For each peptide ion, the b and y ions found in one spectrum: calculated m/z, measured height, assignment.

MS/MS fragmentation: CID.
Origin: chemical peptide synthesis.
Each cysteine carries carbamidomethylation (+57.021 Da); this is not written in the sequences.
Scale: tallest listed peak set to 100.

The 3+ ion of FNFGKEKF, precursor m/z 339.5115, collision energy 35
• 147.594 2 = y2^2
• 166.086 5 = y1
• 262.119 15 = b2
• 276.163 2 = y4^2
• 294.181 3 = y2
• 297.655 2 = b5^2
• 304.674 6 = y5^2
• 378.208 52 = y6^2
• 409.187 2 = b3
• 423.224 4 = y3
• 426.224 21 = b7^2
• 435.229 100 = y7^2
• 466.208 1 = b4
• 608.340 5 = y5

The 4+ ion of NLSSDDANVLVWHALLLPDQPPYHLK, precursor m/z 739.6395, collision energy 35
• 228.134 4 = b2
• 377.716 4 = y6^2
• 441.745 3 = y7^2
• 547.785 17 = y9^2
• 604.327 4 = y10^2
• 643.024 3 = y16^3
• 657.372 3 = y5
• 660.869 1 = y11^2
• 680.719 2 = y17^3
• 703.289 2 = b7
• 713.742 1 = y18^3
• 717.411 2 = y12^2
• 726.349 4 = b13^2
• 751.756 1 = y19^3
• 752.930 2 = y13^2
• 754.425 10 = y6
• 761.868 3 = b14^2
• 775.435 2 = y20^3
• 813.778 2 = y21^3
• 818.410 8 = b15^2
• 821.459 1 = y14^2
• 852.120 7 = y22^3
• 874.952 4 = b16^2
• 881.131 16 = y23^3
• 882.483 3 = y7
• 899.454 2 = b24^3
• 910.141 100 = y24^3
• 914.499 4 = y15^2
• 916.401 2 = b9
• 931.494 6 = b17^2
• 964.033 3 = y16^2
• 997.510 1 = y8
• 1020.575 5 = y17^2
• 1029.485 2 = b10
• 1037.534 1 = b19^2
• 1070.109 2 = y18^2
• 1094.563 10 = y9
• 1635.812 1 = b15

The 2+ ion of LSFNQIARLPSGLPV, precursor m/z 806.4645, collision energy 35
• 328.223 2 = y3
• 385.245 1 = y4
• 462.235 1 = b4
• 569.329 45 = y6
• 590.293 5 = b5
• 614.346 2 = b11^2
• 632.872 3 = y12^2
• 642.857 29 = b12^2
• 682.413 16 = y7
• 699.399 100 = b13^2
• 703.377 9 = b6
• 706.406 4 = y13^2
• 747.925 39 = b14^2
• 749.922 9 = y14^2
• 774.414 15 = b7
• 838.515 15 = y8
• 909.552 16 = y9
• 930.516 17 = b8
• 1022.636 7 = y10
• 1043.600 56 = b9
• 1140.652 2 = b10
• 1150.694 2 = y11
• 1227.684 4 = b11
• 1264.737 1 = y12
• 1284.706 8 = b12
• 1397.790 100 = b13

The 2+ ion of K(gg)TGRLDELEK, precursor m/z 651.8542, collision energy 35
• 276.155 14 = y2
• 344.193 4 = b2
• 389.239 26 = y3
• 393.217 4 = b6^2
• 401.214 1 = b3
• 457.738 9 = b7^2
• 480.261 2 = y8^2
• 514.280 17 = b8^2
• 518.282 56 = y4
• 530.785 3 = y9^2
• 557.315 9 = b4
• 578.801 39 = b9^2
• 633.309 34 = y5
• 670.399 4 = b5
• 746.393 5 = y6
• 785.426 100 = b6
• 902.494 1 = y7
• 914.469 53 = b7
• 959.516 11 = y8
• 1027.553 53 = b8
• 1060.563 4 = y9
• 1156.596 80 = b9

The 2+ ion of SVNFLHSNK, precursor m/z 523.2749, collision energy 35
• 187.108 14 = b2
• 261.156 6 = y2
• 301.151 16 = b3
• 348.188 36 = y3
• 373.203 2 = y6^2
• 430.225 100 = y7^2
• 448.219 14 = b4
• 479.759 13 = y8^2
• 485.247 61 = y4
• 561.303 5 = b5
• 598.331 44 = y5
• 698.362 27 = b6
• 745.399 39 = y6
• 785.394 8 = b7
• 859.442 91 = y7
• 899.437 8 = b8

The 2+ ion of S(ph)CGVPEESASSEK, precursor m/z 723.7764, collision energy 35
• 328.036 3 = b2
• 385.058 8 = b3
• 450.219 2 = y4
• 484.126 28 = b4
• 521.257 1 = y5
• 608.289 2 = y6
• 737.331 2 = y7
• 963.427 100 = y9
• 1062.495 2 = y10
• 1119.516 2 = y11

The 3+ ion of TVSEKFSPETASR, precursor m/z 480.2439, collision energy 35
• 201.123 8 = b2
• 330.669 5 = y6^2
• 434.236 2 = y4
• 576.288 1 = y10^2
• 619.804 100 = y11^2
• 779.393 2 = b7

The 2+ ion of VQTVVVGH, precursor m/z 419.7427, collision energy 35
• 156.077 2 = y1
• 213.098 2 = y2
• 228.134 18 = b2
• 312.167 3 = y3
• 329.182 4 = b3
• 370.208 2 = y7^2
• 411.235 100 = y4
• 510.303 6 = y5
• 527.319 1 = b5
• 611.351 37 = y6

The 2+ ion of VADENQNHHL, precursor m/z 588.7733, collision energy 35
• 171.113 8 = b2
• 269.161 10 = y2
• 286.140 14 = b3
• 324.664 2 = y5^2
• 381.686 13 = y6^2
• 406.220 16 = y3
• 415.182 6 = b4
• 446.207 32 = y7^2
• 454.696 2 = b8^2
• 503.720 100 = y8^2
• 520.263 6 = y4
• 523.226 57 = b9^2
• 529.225 5 = b5
• 539.239 83 = y9^2
• 648.321 10 = y5
• 657.284 3 = b6
• 762.364 43 = y6
• 771.327 6 = b7
• 891.407 8 = y7
• 908.386 16 = b8
• 1006.434 29 = y8
• 1077.471 8 = y9